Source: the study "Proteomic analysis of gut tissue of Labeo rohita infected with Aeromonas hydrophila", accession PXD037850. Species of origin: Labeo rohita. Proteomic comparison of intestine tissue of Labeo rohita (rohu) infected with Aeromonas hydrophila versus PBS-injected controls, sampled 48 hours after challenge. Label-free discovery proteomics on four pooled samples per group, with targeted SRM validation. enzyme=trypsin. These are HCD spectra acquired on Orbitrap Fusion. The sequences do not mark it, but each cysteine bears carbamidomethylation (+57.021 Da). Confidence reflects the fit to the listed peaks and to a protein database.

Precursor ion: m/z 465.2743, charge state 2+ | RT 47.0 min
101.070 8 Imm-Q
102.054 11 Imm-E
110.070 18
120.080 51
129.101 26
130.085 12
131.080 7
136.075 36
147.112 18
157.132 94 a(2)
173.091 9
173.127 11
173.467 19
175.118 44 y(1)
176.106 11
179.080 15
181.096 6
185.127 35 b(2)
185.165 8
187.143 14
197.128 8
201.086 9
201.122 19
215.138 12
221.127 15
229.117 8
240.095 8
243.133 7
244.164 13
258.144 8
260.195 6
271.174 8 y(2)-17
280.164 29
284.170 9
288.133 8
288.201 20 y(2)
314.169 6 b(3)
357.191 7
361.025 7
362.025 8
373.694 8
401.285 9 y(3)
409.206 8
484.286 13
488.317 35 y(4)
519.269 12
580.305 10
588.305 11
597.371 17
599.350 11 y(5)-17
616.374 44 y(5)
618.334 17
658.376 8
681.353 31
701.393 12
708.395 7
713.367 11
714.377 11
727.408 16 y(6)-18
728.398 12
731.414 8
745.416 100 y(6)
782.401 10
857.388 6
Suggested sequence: ALEQSLIR (confidence 99%)
Mods: none
Bonds covered: 6 of 7
Neutral mass: 928.534 Da